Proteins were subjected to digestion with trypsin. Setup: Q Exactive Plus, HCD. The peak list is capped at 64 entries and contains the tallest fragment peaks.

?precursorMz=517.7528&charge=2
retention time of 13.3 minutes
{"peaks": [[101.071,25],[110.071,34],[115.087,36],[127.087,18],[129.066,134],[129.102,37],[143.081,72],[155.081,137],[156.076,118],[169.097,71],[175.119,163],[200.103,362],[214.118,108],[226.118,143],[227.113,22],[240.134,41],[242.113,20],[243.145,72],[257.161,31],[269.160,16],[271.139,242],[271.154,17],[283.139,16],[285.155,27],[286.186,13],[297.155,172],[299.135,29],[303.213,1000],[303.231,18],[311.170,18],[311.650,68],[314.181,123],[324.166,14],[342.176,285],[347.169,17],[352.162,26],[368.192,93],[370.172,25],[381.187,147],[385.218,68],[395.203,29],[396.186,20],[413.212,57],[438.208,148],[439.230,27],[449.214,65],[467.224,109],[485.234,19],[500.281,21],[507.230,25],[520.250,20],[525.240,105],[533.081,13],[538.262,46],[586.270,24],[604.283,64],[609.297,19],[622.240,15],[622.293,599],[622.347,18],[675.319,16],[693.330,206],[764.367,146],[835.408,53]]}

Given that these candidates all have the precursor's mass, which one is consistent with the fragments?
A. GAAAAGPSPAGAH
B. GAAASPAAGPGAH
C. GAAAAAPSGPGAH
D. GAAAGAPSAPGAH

Answer: C
Matched fragment ions of the b and y series: 10 for A, 9 for B, 16 for C and 8 for D.

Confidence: 0.99
Ion assignments:
| m/z | ion |
|---|---|
| 101.07 | a2+ |
| 110.07 | immonium H |
| 115.09 | int AA-CO |
| 127.09 | int GP-CO |
| 129.07 | b2+ |
| 143.08 | int AA |
| 155.08 | int GP |
| 156.08 | y1+ |
| 169.10 | int AP |
| 200.10 | b3+ |
| 214.12 | int AAA |
| 226.12 | int PGA |
| 227.11 | y2+ |
| 240.13 | int AAP |
| 242.11 | int PSG |
| 243.15 | a4+ |
| 271.14 | b4+ |
| 283.14 | int GPGA |
| 285.16 | int AAAA |
| 299.14 | int SGPG |
| 311.17 | int AAAP |
| 311.65 | y7++ |
| 314.18 | a5+ |
| 324.17 | b5-H2O+ |
| 342.18 | b5+ |
| 347.17 | y8++ |
| 381.19 | y4+ |
| 385.22 | a6+ |
| 395.20 | b6-H2O+ |
| 396.19 | int PSGPG |
| 413.21 | b6+ |
| 438.21 | y5+ |
| 467.22 | int PSGPGA |
| 507.23 | y6-H2O+ |
| 525.24 | y6+ |
| 604.28 | y7-H2O+ |
| 622.29 | y7+ |
| 675.32 | y8-H2O+ |
| 693.33 | y8+ |
| 764.37 | y9+ |
| 835.41 | y10+ |